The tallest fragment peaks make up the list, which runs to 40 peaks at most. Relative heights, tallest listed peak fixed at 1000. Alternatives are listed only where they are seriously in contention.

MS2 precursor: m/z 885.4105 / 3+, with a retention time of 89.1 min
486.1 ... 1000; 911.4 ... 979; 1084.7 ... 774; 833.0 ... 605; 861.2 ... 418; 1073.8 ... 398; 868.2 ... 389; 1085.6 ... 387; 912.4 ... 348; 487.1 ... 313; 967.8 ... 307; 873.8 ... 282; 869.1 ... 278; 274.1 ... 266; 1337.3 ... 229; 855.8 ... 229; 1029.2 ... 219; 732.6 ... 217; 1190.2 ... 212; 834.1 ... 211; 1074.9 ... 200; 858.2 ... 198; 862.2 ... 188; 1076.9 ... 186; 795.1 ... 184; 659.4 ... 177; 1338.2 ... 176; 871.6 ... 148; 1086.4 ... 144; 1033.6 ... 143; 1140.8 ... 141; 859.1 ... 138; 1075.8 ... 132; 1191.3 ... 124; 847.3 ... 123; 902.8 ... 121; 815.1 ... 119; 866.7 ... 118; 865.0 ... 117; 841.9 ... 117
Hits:
  YYETYLPFLFEAC[+57.0215]NDEIPDVR, 90%
Modified residues: carbamidomethylation on C13 | Explained intensity: 52%
Marked peaks: 274.1 (y2); 486.1 (y4); 659.4 (y11(2+)); 732.6 (y12(2+)); 911.4 (y15(2+)); 967.8 (y16(2+)); 833.0 (b6); 1190.2 (b9); 1337.3 (b10); 1084.7 (b17(2+)); 815.1 (b6-H2O); 487.1 (y4 isotope); 834.1 (b6 isotope); 1191.3 (b9 isotope); 1338.2 (b10 isotope)

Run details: Enzymatic digestion was performed using trypsin. Ion dissociation was performed by CID. Low-resolution MS/MS; allow 0.5 m/z on fragment masses.